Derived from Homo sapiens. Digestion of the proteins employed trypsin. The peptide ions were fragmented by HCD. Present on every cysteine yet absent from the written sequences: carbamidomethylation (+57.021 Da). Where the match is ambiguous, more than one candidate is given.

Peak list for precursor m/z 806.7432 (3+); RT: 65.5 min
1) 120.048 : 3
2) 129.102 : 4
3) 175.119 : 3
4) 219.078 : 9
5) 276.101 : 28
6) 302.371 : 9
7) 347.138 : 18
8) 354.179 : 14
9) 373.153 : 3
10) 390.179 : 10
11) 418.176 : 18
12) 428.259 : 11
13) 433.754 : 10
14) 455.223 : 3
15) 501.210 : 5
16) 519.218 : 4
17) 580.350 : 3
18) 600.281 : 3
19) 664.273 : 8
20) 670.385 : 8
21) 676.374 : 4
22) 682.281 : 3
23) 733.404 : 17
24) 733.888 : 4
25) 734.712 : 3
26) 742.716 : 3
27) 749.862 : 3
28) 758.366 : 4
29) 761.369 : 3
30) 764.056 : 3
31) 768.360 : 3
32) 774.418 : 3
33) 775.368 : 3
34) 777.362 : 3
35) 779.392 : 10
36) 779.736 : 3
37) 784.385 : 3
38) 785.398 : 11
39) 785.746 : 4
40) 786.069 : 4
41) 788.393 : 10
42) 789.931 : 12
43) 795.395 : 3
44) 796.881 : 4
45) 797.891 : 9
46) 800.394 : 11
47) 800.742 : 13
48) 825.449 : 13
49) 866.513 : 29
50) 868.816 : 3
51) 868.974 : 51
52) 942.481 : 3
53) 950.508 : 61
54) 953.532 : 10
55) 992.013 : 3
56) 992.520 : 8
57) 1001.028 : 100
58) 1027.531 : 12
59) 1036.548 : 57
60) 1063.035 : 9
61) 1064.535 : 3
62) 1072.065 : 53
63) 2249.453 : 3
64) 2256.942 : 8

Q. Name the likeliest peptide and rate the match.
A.
1. GAM(+15.99)AATYSALNRNQSPVLEPVGR (confident)

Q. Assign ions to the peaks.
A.
* 175.119 = y1 +R
* 428.259 = y4 +PVG
* 670.385 = y6 +LE
* 866.513 = y8 +PV
* 433.754 = y8++
* 953.532 = y9 +S
* 676.374 = y12++ +RNQ
* 733.404 = y13++ +N
* 789.931 = y14++ +L
* 825.449 = y15++ +A
* 868.974 = y16++ +S
* 950.508 = y17++ +Y
* 1001.028 = y18++ +T
* 1036.548 = y19++ +A
* 1072.065 = y20++ +A
* 764.056 = y21+++ +M(+15.99)
* 276.101 = b3 +GAM(+15.99)
* 347.138 = b4 +A
* 418.176 = b5 +A
* 519.218 = b6 +T
* 682.281 = b7 +Y
* 992.013 = y18-H2O++
* 992.520 = y18-NH3++
* 1027.531 = y19-H2O++
* 354.179 = b5-CH4SO
* 455.223 = b6-CH4SO
* 501.210 = b6-H2O
* 664.273 = b7-H2O
* 768.360 = b15-NH3++
* 390.179 = a5
* 800.742 = parent-H2O+++
* 219.078 = int AM(+15.99)